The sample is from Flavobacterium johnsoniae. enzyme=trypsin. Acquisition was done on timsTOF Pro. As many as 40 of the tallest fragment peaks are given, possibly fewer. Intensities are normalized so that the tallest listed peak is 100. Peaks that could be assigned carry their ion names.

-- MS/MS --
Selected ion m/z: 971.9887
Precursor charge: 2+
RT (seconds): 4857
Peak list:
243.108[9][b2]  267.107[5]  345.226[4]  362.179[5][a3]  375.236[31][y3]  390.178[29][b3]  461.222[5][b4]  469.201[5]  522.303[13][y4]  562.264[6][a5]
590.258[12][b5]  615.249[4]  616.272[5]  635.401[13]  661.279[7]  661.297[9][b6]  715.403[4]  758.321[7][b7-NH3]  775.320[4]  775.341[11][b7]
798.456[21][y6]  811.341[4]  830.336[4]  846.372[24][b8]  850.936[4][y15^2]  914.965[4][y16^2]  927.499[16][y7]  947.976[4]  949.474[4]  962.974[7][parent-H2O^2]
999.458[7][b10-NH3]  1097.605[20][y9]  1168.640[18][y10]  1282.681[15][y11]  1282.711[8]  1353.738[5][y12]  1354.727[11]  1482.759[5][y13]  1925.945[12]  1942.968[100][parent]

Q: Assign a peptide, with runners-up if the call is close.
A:
* NQFAEANAGLEYLFSLR: 0.99

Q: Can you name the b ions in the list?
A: b2, b3, b4, b5, b6, b7 and b8.